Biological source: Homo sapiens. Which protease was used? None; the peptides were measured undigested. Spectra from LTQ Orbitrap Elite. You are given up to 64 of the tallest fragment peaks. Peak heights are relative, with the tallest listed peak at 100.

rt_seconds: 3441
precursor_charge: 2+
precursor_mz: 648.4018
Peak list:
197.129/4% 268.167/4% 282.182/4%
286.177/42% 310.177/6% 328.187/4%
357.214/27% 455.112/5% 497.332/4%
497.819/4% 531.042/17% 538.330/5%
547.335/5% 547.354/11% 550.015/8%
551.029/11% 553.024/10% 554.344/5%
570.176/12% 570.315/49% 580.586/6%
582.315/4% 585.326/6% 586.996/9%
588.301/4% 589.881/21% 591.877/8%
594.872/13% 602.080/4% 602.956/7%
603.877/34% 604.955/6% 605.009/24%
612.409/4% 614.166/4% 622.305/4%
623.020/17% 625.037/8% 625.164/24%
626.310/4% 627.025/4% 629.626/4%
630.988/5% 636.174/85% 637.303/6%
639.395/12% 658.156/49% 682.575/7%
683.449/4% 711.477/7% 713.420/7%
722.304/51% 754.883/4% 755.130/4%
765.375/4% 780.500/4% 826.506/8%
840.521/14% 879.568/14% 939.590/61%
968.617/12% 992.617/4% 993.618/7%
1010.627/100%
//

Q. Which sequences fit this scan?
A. (ac)-ATLKEKLIAPVA (99%)

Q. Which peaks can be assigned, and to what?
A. b9 at 1010.627; b8 at 939.590; y3 at 286.177; b11 2+ at 603.877; y4 at 357.214; y8 at 840.521; b11-H2O 2+ at 594.872; y9 at 968.617; precursor-H2O 2+ at 639.395; b7 at 826.506; y11 2+ at 591.877; y7 at 711.477; b6 at 713.420; b5 at 585.326; b3-H2O at 310.177; b10 2+ at 554.344; b9-H2O at 992.617; int. PV at 197.129; y3-H2O at 268.167; b3 at 328.187; int. IAP at 282.182